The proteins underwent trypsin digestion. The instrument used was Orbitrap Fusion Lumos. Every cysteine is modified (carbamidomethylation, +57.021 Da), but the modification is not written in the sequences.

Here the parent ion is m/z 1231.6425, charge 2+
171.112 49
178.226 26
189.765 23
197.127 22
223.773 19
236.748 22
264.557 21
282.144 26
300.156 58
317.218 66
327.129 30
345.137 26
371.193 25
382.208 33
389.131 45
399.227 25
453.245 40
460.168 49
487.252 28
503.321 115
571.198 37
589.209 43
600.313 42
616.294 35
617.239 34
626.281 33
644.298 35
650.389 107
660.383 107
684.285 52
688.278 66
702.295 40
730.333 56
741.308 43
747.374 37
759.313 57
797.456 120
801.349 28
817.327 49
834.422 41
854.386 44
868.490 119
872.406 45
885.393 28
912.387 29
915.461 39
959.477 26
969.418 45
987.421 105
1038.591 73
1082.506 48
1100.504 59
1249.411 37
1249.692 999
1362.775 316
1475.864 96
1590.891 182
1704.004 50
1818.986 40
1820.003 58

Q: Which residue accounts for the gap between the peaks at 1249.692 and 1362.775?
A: For a gap of 113.083, the match is leucine or isoleucine (L/I), with residue mass 113.084.

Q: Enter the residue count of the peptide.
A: Residues: 24.

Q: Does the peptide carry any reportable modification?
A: Nope.

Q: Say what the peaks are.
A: y12 (1249.692); y13 (1362.775); y15 (1590.891); y7 (797.456); y8 (868.490); y5 (503.321); y6 (650.389); b10 (987.421); y14 (1475.864); y10 (1038.591); y3 (317.218); b11 (1100.504); b3 (300.156); y17 iso1 (1820.003); b8 (759.313); y16 (1704.004); b2 (171.112); b11-18 (1082.506); b10-18 (969.418); b9 (872.406); internal-GSED (389.131); b9-18 (854.386); b8-18 (741.308); internal-PNGLAF (600.313); internal-PNGLA (453.245); y17 (1818.986); a7 (616.294); b7 (644.298); internal-LPNG (382.208); b7-18 (626.281); b3-18 (282.144); b4 (371.193)

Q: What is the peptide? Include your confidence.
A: GIEAGSEDIDILPNGLAFFSVGLK 99%